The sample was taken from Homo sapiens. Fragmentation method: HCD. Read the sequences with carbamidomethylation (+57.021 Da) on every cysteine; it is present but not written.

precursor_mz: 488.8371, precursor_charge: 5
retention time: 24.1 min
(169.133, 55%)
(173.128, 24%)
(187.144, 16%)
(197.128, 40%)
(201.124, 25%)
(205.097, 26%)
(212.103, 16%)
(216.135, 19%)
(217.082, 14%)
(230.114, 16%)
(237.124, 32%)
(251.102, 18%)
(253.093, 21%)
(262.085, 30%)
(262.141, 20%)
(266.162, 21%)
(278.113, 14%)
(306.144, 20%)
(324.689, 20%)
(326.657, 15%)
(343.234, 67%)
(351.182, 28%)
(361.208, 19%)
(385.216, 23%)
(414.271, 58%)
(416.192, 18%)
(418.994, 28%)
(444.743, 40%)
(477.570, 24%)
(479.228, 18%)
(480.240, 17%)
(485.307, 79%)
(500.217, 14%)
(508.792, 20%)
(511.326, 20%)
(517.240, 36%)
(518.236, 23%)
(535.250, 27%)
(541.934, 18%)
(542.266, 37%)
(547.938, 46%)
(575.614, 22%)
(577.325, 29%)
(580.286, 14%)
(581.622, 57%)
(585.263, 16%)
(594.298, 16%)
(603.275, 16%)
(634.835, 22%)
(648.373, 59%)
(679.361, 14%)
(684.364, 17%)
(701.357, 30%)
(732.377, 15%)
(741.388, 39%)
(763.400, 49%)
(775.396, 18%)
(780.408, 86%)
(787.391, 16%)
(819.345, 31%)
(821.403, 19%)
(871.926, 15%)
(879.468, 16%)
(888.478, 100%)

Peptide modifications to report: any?
None to report.

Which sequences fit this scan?
FGTQTYTCNVDHKPSNTKVDK [0.99]

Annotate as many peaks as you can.
888.478 is y8, 581.622 is y15^3+, 547.938 is y14^3+, 444.743 is y8^2+, 741.388 is y13^2+, 517.240 is b5-H2O, 577.325 is y10^2+, 535.250 is b5, 205.097 is b2, 385.216 is y10^3+, 518.236 is b13^3+, 634.835 is y11^2+, 262.141 is y2, 306.144 is b3, 508.792 is y9^2+, 821.403 is y14^2+, 361.208 is y3, 416.192 is b4-H2O, 684.364 is y12^2+, 871.926 is y15^2+, 732.377 is y13-H2O^2+

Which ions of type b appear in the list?
b2, b3, b5 and b13.

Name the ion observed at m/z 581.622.
At m/z 581.622 the ion is y15^3+, which denotes the last 15 residues (TCNVDHKPSNTKVDK), charge 3+.